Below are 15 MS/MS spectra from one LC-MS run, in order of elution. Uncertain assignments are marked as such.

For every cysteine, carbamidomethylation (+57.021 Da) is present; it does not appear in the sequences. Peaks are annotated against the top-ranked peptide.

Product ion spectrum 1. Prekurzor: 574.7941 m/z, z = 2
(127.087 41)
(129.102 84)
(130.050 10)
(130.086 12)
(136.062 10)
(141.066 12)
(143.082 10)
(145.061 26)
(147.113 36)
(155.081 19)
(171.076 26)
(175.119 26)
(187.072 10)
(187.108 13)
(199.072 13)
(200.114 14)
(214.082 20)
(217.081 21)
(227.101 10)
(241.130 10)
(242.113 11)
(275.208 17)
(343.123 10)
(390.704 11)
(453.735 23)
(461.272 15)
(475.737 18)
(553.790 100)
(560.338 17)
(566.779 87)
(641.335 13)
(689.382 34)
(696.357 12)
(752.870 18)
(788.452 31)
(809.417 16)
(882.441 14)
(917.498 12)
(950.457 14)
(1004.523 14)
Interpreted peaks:
y1 +K	147.113
y2 +K	275.208
y4 +GE	461.272
y5 +V	560.338
y6 +E	689.382
y7 +V	788.452
y8 +E	917.498
y9 +S	1004.523
b2 +GS	145.061
y1-H2O	129.102
y1-NH3	130.086
b3-H2O	214.082
b4-H2O	343.123
Suggested sequence: GSSEVEVGEKK
Estimated probability: 99%

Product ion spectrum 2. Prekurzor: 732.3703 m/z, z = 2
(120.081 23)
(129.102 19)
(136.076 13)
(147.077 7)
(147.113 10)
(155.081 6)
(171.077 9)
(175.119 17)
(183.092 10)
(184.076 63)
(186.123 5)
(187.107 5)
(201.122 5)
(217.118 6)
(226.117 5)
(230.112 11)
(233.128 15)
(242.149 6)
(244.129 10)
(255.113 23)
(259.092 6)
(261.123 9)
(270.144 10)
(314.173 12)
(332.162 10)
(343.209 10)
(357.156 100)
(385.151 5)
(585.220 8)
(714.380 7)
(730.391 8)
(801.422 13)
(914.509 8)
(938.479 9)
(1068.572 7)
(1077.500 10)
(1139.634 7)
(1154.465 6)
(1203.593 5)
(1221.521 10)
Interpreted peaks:
y1 +R	175.119
y7	730.391
y8 +A	801.422
y9 +L	914.509
b2 +PY	261.123
b3 +A	332.162
a2	233.128
immonium Y	136.076
Suggested sequence: PYAAM(ox)LAAQDVAAR
Estimated probability: 90%

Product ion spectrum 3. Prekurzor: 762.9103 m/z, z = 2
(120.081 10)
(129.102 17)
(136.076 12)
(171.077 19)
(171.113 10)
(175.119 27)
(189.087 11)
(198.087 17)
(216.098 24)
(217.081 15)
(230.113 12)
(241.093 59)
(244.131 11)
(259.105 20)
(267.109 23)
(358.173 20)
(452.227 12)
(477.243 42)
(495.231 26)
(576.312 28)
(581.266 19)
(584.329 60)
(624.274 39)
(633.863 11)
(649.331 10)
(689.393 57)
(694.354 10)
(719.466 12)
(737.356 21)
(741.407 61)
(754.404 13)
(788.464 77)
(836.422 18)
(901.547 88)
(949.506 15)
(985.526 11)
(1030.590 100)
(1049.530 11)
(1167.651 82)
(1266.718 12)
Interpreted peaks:
y1 +R	175.119
y5	477.243
y6 +V	576.312
y7 +L	689.393
y8 +V	788.464
y9 +I	901.547
y10 +E	1030.590
y11 +H	1167.651
y11(2+)	584.329
y12 +V	1266.718
y12(2+)	633.863
b2 +(carb)-SQ	259.105
b3 +V	358.173
b4 +H	495.231
b5 +E	624.274
b6 +I	737.356
b7 +V	836.422
b8 +L	949.506
b2-H2O	241.093
precursor-NH3(2+)	754.404
internal ST-H2O	171.077
internal ST	189.087
internal HE	267.109
Suggested sequence: (carb)-SQVHEIVLVGGSTR
Estimated probability: 85%

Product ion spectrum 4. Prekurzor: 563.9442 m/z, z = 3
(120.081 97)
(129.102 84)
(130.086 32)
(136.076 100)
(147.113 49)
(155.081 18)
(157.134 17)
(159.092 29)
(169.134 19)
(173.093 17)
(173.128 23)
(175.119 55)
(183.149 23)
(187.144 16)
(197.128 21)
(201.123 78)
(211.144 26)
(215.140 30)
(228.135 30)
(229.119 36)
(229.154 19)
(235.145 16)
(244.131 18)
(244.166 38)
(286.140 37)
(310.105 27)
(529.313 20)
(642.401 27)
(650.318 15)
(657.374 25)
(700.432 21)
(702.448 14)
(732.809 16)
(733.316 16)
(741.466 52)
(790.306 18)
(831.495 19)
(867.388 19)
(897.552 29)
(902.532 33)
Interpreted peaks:
y1 +R	175.119
Suggested sequence: VVNPVVELDGDEM(ox)TR at M+1
Estimated probability: 25%
Not ruled out: EGSYGGGRGGRPGGGRGR 5%
The fragments do not clearly separate these candidates.

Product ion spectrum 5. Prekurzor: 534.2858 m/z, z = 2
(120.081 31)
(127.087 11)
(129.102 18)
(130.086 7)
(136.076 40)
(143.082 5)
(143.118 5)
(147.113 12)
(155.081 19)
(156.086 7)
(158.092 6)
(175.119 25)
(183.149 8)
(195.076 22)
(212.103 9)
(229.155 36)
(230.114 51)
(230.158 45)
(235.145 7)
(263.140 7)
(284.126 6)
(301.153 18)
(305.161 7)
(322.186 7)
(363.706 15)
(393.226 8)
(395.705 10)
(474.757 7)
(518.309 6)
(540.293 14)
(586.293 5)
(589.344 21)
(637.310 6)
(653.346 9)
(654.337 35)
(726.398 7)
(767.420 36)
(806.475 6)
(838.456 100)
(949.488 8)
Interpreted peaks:
y1 +R	175.119
y2 +F	322.186
y3 +A	393.226
y4 +F	540.293
y5 +N	654.337
y6 +L	767.420
y7 +A	838.456
b2 +TQ	230.114
b3 +A	301.153
y1-NH3	158.092
y2-NH3	305.161
y5-NH3	637.310
y8-NH3	949.488
b2-H2O	212.103
b3-NH3	284.126
immonium F	120.081
Suggested sequence: TQALNFAFR
Estimated probability: 99%

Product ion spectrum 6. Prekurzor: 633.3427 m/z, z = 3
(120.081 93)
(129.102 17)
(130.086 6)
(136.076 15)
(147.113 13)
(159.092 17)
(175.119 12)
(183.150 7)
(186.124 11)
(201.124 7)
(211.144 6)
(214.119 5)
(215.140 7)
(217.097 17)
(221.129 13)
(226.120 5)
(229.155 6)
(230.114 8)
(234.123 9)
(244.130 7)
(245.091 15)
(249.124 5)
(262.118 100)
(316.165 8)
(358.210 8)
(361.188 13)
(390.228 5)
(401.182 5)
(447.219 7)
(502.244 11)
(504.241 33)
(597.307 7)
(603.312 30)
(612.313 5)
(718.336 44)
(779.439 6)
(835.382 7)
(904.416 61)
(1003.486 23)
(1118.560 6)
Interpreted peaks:
y1 +K	147.113
y7	779.439
y7(2+)	390.228
b7	835.382
b10 +LGL	1118.560
y1-H2O	129.102
y1-NH3	130.086
immonium Y	136.076
immonium W	159.092
Suggested sequence: RGYWGTNLGLPHSIPTK at M+1
Estimated probability: 55%

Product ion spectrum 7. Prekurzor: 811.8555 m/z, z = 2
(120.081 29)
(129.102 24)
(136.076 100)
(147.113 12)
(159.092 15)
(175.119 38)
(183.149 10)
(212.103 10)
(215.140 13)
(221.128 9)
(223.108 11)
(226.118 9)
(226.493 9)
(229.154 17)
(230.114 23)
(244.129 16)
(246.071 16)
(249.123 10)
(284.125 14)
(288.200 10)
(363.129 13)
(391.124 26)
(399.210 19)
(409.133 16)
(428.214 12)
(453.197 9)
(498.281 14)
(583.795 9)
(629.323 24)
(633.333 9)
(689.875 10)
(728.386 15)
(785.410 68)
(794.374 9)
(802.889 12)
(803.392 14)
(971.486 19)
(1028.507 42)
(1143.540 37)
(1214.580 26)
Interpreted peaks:
y1 +R	175.119
y3 +SH	399.210
y4 +V	498.281
y5 +M	629.323
y6 +V	728.386
y7 +G	785.410
y8 +W	971.486
y9 +G	1028.507
y10 +D	1143.540
y11 +A	1214.580
b2 +(carb)-DS	246.071
b3 +Y	409.133
b3-H2O	391.124
immonium Y	136.076
immonium W	159.092
Suggested sequence: (carb)-DSYADGWGVMVSHR
Estimated probability: 85%

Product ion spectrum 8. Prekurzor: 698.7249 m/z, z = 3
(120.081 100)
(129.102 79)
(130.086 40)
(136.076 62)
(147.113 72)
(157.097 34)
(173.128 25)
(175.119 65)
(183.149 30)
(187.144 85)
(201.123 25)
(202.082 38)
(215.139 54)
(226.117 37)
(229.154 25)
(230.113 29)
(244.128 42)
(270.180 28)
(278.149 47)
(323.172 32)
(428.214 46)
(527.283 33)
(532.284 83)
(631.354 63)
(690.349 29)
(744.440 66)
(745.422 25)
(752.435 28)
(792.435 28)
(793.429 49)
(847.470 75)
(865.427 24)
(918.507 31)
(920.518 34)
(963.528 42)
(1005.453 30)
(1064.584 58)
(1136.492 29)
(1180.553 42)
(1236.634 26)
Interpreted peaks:
y1 +R	175.119
y6	532.284
y7 +V	631.354
y8 +L	744.440
b2 +VT	201.123
b7	752.435
b9 +PA	920.518
b12 +MGQ	1236.634
a2	173.128
internal ATA-H2O	226.117
internal GAT	230.113
internal ATA	244.128
internal LVG	270.180
Suggested sequence: VTVTHLTPAMGQILVGGATAR at M+1
Estimated probability: 90%

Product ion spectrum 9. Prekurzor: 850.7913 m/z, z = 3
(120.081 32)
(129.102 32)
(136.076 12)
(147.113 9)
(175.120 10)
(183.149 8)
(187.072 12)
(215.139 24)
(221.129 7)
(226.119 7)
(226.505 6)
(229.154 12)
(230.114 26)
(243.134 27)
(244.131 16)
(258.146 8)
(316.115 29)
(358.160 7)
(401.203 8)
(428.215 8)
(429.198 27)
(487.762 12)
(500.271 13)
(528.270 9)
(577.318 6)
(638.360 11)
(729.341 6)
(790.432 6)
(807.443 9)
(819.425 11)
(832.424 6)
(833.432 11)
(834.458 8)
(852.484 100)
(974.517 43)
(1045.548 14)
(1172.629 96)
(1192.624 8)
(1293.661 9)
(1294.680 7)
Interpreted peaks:
y1 +K	147.113
y5	577.318
y7 +NV	790.432
y9 +PS	974.517
y9(2+)	487.762
y10 +A	1045.548
y11 +F	1192.624
y12 +T	1293.661
b2 +IE	243.134
b4 +TG	401.203
y1-H2O	129.102
y2-NH3	229.154
a2	215.139
immonium F	120.081
Suggested sequence: IETGILKPGM(ox)VVTFAPSNVTTEVK at M+3
Estimated probability: 80%
Not ruled out: IETGILKP(ox)GMVVTFAPSNVTTEVK at M+3 5%
The doubt is over which residue is modified.

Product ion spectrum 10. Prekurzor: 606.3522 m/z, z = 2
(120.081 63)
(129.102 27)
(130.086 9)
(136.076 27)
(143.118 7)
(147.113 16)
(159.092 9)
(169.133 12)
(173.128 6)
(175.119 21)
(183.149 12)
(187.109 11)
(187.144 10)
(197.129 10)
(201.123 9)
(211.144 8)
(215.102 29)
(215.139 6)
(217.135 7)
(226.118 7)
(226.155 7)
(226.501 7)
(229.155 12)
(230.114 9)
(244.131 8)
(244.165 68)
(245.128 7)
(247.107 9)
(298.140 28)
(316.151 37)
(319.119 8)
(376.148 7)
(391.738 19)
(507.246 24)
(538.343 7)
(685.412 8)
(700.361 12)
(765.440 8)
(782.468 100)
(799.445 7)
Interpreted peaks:
y1 +R	175.119
y4 +LHL	538.343
y5 +F	685.412
y6 +P	782.468
y6(2+)	391.738
b2 +VD	215.102
b3 +T	316.151
y6-NH3	765.440
b3-H2O	298.140
a2	187.109
internal IP-CO	183.149
internal TI-CO	187.144
internal TI-H2O	197.129
internal IP	211.144
internal TI	215.139
internal PF-CO	217.135
internal PF	245.128
immonium F	120.081
Suggested sequence: VDTIPFLHLR at M+1
Estimated probability: 99%

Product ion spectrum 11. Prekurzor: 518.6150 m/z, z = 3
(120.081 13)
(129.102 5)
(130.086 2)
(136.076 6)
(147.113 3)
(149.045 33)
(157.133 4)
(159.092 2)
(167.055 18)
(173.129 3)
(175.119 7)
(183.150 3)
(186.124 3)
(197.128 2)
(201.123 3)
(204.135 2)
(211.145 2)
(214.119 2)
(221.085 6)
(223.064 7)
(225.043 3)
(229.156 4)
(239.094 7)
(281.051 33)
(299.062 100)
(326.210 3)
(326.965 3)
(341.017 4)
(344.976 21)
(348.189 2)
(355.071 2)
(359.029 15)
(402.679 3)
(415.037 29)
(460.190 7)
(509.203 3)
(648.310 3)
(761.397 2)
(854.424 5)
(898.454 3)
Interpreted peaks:
y1 +R	175.119
y5	648.310
y6 +L	761.397
y7 +H	898.454
b2 +VN	214.119
a2	186.124
immonium W	159.092
Suggested sequence: VNTVLQHLSEAWR at M+1
Estimated probability: 80%

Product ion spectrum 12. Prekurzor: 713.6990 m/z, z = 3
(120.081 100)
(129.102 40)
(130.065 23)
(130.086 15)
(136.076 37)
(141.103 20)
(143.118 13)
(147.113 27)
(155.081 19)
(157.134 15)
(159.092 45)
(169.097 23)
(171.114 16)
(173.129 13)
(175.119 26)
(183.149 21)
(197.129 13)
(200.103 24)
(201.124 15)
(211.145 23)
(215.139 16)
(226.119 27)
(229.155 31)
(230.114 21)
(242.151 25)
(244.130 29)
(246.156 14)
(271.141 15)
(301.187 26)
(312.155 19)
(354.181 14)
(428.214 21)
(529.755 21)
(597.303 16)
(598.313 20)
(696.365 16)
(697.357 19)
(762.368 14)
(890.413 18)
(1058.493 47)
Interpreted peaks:
y1 +K	147.113
y3 +PG	301.187
y11	1058.493
y11(2+)	529.755
b3 +AGA	200.103
y1-H2O	129.102
y1-NH3	130.086
internal PAG	226.119
internal AVA	242.151
immonium W	159.092
Suggested sequence: AGAVAPIDVWVPAGNTGMEPGK at M+2
Estimated probability: 60%

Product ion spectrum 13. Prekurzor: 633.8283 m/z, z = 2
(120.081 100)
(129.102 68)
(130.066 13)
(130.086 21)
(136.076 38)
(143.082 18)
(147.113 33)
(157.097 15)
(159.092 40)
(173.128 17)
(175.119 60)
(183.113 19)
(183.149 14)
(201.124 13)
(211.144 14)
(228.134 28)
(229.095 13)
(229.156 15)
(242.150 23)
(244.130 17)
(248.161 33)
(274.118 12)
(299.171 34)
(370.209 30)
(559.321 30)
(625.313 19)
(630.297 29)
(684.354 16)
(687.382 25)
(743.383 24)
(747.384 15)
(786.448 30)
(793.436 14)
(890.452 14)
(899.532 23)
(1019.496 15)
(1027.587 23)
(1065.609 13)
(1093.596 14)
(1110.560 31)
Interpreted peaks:
y1 +K	147.113
y2 +T	248.161
b5	630.297
b6 +L	743.383
b7 +F	890.452
b8 +E	1019.496
y1-H2O	129.102
y1-NH3	130.086
precursor-NH3(2+)	625.313
immonium F	120.081
Suggested sequence: (carb)-RAPFDLFETK
Estimated probability: 65%

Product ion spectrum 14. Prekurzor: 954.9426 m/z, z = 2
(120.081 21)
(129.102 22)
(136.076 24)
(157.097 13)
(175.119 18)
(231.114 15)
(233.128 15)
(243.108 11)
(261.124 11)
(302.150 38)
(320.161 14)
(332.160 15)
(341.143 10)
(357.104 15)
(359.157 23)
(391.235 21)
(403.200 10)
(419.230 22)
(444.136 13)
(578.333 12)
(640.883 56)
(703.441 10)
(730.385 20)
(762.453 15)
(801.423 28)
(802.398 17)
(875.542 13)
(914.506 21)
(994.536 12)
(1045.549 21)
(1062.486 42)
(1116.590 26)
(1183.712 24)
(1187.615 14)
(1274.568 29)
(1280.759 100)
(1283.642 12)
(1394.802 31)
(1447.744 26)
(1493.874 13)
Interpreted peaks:
y1 +R	175.119
y7	730.385
y8 +A	801.423
y9 +L	914.506
y10 +M	1045.549
y11 +A	1116.590
y12 +A	1187.615
y14 +PY	1447.744
y16-H2O(2+)	802.398
b3-H2O	357.104
b4-H2O	444.136
internal PYA	332.160
internal PYAA	403.200
immonium Y	136.076
Suggested sequence: (carb)-DESSPYAAMLAAQDVAAR
Estimated probability: 35%

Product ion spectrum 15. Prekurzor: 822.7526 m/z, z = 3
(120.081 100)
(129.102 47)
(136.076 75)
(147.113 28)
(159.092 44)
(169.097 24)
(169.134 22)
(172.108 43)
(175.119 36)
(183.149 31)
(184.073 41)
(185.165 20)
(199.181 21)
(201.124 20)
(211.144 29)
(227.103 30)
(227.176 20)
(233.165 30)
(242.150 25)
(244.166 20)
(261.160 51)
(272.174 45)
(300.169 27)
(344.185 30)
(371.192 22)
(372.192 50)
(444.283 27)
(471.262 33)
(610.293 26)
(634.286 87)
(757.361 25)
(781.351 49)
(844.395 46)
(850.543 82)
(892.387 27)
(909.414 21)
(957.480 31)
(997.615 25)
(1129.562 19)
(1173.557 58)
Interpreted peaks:
y1 +K	147.113
y5	634.286
y6 +F	781.351
y7 +Q	909.414
b2 +WI	300.169
b10	1129.562
y1-H2O	129.102
y7-NH3	892.387
a2	272.174
internal GLEA	371.192
immonium F	120.081
immonium W	159.092
Suggested sequence: WILLDTLGCGLEALQFPECTK at M+2
Estimated probability: 90%

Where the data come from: The sample was taken from Sporothrix sp. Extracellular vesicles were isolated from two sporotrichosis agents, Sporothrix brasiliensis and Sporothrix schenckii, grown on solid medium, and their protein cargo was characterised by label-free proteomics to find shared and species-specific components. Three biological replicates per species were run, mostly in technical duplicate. Cleavage enzyme: trypsin. Run on Orbitrap Exploris 480, fragmented with HCD.